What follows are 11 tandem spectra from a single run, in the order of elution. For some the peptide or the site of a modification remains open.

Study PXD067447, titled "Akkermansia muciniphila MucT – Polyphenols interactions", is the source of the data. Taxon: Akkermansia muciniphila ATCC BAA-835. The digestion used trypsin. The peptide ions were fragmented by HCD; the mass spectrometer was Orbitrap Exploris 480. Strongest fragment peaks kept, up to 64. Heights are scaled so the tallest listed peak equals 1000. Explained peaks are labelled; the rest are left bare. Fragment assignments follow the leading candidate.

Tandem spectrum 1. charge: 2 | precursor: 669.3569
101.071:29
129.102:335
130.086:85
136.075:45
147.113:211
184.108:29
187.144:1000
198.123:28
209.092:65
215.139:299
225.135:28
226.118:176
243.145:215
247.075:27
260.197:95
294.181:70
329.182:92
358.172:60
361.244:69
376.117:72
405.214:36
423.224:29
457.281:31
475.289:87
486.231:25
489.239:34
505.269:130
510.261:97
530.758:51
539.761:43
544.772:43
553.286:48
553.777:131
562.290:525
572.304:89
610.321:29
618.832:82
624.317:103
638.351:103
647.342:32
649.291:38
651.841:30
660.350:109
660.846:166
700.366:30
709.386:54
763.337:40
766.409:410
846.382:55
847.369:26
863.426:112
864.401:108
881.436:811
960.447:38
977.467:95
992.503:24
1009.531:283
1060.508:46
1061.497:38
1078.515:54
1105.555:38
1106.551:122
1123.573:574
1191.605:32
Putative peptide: none found
Measured neutral mass: 1336.699 Da

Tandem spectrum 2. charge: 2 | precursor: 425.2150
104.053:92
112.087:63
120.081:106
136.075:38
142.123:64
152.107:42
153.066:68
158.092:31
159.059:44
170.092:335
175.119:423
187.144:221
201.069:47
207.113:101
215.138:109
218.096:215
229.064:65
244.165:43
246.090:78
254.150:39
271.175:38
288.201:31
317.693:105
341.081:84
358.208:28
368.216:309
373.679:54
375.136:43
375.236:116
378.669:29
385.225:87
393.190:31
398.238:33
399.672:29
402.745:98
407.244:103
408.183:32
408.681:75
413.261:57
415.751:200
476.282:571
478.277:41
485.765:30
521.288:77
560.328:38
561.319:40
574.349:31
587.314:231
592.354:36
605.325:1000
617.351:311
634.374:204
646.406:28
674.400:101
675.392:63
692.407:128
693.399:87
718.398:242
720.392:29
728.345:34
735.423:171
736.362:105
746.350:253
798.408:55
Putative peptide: no confident match
Measured neutral mass: 848.415 Da
Several fragments fit a peptide of similar m/z: NMETSIR (2+, m/z 425.71): 175.119 [y_1] | 246.090 [b_2] | 288.201 [y_2] | 375.136 [b_3] | 375.236 [y_3] | 476.282 [y_4] | 605.325 [y_5] | 736.362 [y_6]

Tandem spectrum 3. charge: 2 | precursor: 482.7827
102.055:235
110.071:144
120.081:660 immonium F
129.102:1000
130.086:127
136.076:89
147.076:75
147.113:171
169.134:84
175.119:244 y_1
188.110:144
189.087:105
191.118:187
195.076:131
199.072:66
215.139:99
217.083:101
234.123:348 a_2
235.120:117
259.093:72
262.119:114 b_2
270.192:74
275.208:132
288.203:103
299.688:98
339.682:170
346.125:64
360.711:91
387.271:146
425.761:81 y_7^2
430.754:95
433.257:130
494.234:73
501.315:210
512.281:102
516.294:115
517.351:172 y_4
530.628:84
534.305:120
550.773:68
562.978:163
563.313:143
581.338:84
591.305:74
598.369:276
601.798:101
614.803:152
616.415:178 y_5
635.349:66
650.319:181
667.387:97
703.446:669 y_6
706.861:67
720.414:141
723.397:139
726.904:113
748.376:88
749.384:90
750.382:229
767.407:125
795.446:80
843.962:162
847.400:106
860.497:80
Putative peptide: NFSVTLKR (confidence 0.85); alternatively something else (confidence 0.15)
Calculated mass: 963.5502 Da
Bonds covered: 5 of 7
Organism: Akkermansia muciniphila
Measured neutral mass: 963.551 Da
Stretches of unproven order: T5-K7

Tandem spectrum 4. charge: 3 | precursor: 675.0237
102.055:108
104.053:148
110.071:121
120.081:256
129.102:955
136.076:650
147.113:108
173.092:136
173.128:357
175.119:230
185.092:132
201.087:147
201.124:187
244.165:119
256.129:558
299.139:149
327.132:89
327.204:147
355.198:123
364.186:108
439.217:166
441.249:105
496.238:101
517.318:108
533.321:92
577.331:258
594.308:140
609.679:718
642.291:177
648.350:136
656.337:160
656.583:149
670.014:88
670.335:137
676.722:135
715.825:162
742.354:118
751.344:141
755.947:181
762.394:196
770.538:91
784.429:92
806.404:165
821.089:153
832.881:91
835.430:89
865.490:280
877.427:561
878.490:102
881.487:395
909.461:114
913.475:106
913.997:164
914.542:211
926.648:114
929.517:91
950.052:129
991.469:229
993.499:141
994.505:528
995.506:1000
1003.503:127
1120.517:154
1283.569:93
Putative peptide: no peptide assigned
Measured neutral mass: 2022.049 Da

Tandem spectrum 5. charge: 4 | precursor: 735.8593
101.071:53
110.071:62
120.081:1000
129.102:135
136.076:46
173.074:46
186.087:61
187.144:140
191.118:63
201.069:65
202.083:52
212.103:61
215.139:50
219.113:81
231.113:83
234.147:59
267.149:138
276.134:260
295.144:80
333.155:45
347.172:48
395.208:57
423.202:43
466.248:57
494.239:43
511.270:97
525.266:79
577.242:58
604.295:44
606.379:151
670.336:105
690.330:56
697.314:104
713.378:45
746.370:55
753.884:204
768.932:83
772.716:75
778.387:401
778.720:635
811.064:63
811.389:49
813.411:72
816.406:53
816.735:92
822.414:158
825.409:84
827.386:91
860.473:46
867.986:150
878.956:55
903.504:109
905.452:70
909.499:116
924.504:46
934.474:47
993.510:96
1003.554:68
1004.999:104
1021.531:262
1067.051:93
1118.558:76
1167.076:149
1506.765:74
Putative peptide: no reliable match
Measured neutral mass: 2939.408 Da

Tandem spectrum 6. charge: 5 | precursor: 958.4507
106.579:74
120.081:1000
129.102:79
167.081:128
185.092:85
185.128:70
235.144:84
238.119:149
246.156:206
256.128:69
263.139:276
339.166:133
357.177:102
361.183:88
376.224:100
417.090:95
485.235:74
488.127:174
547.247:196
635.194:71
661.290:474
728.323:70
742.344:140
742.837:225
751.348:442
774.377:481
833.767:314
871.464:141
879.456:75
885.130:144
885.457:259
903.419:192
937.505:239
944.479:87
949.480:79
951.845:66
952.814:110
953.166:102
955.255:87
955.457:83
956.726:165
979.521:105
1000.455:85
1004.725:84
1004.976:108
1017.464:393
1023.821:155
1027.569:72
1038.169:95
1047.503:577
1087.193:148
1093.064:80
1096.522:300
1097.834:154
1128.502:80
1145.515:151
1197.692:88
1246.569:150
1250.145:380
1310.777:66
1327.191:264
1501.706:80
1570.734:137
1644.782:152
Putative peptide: no peptide assigned
Measured neutral mass: 4787.217 Da

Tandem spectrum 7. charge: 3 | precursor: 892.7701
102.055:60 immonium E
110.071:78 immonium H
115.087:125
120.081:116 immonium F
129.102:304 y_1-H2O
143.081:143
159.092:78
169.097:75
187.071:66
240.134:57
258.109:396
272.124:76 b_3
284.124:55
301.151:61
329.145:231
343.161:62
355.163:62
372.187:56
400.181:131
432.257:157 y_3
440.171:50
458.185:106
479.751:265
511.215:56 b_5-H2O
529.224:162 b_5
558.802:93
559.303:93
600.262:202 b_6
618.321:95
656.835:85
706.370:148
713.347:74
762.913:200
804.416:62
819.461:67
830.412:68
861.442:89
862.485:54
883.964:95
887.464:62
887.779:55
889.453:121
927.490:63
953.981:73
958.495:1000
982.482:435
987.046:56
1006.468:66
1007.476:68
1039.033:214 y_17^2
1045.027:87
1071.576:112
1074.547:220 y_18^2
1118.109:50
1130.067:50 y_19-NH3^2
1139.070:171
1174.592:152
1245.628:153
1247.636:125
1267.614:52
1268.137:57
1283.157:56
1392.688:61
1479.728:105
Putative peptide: GDVEQAAGEYLIRDHGKEEFERK (confidence 0.55); alternatively something else (confidence 0.45)
Measured neutral mass: 2675.288 Da

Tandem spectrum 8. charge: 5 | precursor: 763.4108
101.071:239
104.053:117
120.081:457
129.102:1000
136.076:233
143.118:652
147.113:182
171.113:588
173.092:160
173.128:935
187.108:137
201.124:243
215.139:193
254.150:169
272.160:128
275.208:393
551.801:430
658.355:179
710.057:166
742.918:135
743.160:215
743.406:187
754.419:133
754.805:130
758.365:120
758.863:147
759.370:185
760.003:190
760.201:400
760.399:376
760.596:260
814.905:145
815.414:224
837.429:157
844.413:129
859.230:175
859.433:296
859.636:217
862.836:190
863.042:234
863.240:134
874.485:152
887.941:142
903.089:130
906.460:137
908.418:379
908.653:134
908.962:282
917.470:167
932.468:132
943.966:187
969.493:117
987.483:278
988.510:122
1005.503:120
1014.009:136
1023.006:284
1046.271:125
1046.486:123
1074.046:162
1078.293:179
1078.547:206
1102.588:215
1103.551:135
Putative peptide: no reliable match
Measured neutral mass: 3812.018 Da

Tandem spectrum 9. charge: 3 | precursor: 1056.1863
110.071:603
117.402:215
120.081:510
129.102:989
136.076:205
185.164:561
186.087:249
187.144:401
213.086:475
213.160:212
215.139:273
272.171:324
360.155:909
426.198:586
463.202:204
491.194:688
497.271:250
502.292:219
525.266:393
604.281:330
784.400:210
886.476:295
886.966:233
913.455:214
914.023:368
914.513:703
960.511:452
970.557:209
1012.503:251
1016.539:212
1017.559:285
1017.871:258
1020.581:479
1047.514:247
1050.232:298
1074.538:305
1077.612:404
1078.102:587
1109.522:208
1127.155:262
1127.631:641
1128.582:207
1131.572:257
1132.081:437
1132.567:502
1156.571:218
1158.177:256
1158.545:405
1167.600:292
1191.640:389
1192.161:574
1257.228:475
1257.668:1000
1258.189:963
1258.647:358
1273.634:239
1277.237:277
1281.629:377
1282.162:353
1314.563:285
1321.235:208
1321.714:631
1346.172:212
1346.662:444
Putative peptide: not identified
Measured neutral mass: 3165.537 Da

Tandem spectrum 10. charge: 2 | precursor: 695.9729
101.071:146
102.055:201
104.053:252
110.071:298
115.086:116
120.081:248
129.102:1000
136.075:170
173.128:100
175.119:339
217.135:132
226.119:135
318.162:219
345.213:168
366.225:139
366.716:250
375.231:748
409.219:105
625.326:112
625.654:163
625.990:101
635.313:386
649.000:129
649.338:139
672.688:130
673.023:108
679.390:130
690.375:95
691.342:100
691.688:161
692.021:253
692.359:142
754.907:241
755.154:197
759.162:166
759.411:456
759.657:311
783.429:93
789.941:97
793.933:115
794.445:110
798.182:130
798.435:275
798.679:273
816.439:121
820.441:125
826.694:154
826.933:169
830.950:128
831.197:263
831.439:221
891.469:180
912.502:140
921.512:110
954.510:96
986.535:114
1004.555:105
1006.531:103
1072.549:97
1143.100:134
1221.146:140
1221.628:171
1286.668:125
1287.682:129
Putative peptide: no reliable match
Measured neutral mass: 1389.931 Da

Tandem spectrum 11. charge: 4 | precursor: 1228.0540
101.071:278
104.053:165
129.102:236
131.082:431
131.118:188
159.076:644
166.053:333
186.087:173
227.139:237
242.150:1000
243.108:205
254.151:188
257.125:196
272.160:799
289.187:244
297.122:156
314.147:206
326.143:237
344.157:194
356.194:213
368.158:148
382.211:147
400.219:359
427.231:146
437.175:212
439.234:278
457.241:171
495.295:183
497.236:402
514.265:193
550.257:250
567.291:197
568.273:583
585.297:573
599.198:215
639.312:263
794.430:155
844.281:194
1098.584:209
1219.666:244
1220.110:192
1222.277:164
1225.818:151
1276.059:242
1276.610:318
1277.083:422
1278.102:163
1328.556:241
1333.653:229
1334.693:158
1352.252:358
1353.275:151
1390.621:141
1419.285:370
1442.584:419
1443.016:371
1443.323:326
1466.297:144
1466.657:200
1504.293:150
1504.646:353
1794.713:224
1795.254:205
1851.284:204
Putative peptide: no peptide assigned
Measured neutral mass: 4908.187 Da